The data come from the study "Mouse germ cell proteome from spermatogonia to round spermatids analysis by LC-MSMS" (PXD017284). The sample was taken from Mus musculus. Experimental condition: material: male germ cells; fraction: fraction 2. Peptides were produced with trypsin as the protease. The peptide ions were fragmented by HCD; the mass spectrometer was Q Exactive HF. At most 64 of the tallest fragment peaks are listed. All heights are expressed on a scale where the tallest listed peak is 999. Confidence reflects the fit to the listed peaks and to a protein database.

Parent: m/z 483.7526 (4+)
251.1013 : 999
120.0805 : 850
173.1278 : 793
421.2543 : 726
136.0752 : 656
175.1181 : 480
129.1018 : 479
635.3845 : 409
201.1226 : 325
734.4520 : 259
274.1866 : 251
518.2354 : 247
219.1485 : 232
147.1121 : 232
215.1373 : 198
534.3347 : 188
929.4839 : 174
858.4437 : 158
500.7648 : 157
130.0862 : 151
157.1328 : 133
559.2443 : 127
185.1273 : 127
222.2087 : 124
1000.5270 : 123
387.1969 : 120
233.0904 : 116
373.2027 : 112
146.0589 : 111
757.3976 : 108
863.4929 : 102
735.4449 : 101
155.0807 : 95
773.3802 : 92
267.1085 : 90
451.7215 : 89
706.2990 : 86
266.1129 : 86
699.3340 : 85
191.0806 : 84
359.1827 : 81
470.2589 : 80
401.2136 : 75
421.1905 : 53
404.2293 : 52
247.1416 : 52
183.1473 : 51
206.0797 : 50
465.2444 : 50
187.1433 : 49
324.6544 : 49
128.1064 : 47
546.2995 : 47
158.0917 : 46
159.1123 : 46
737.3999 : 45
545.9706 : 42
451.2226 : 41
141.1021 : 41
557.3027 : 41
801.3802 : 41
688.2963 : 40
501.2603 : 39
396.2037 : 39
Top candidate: EFKGDEILAATMRPPEK
Match confidence: 90%
Other candidates: none
Elemental formula: C85H138N22O27S
Monoisotopic mass: 1930.9822 Da
Share of listed intensity explained: 28%
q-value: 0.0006
Source protein: RING-type E3 ubiquitin-protein ligase PPIL2 (Ppil2, Q9D787)
Organism: Mus musculus
Matched peaks: 147.1121 = y1 +K, 373.2027 = y3 +PE, 470.2589 = y4 +P, 757.3976 = y6 +MR, 858.4437 = y7 +T, 929.4839 = y8 +A, 465.2444 = y8^2, 1000.5270 = y9 +A, 500.7648 = y9^2, 557.3027 = y10^2 +L, 706.2990 = b6, 129.1018 = y1-18, 130.0862 = y1-17, 387.1969 = b3-18, 559.2443 = b5-18, 688.2963 = b6-18, 801.3802 = b7-18, 120.0805 = imm F